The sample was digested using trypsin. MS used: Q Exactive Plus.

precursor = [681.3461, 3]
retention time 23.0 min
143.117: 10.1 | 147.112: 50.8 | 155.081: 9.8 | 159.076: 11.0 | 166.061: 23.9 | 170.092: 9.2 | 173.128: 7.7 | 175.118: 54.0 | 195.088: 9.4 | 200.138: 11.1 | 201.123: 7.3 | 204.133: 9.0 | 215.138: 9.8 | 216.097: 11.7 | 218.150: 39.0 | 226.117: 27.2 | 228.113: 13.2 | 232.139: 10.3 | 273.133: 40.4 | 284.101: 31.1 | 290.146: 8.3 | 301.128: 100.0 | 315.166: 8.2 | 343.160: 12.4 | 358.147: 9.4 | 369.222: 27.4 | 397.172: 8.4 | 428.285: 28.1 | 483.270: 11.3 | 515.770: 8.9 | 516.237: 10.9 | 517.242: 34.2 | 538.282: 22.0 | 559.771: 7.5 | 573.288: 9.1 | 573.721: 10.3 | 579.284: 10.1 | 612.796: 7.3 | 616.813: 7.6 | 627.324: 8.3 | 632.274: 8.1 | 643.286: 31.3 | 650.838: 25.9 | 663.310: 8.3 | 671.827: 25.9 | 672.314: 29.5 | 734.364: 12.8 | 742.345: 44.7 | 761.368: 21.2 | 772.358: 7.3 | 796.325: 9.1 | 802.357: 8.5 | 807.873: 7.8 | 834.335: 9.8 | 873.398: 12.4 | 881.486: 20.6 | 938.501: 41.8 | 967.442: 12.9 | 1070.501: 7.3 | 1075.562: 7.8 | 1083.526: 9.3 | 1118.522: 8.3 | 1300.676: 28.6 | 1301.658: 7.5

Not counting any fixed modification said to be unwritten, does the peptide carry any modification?
No, none.

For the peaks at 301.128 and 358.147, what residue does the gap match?
The spacing comes out at 57.019. That corresponds to glycine (G), residue mass 57.021.

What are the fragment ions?
147.112 y1 +K; 218.150 y2 +A; 428.285 y4 +PI; 881.486 y9; 938.501 y10 +G; 1075.562 y11 +H; 538.282 y11++; 1300.676 y13 +PQ; 650.838 y13++; 301.128 b2 +YH; 358.147 b3 +G; 643.286 b6 +DGL; 742.345 b7 +V; 772.358 b15++; 807.873 b16++ +A; 200.138 y2-H2O; 201.123 y2-NH3; 273.133 a2; 155.081 internal-GP; 195.088 internal-HG; 226.117 internal-PQ; 343.160 internal-GDGL

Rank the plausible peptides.
YHGDGLVPQHGPNGNAPIAK
P(correct): 99%

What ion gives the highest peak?
Assignment for m/z 301.128: b2, i.e. the first 2 residues (YH), charge 1+.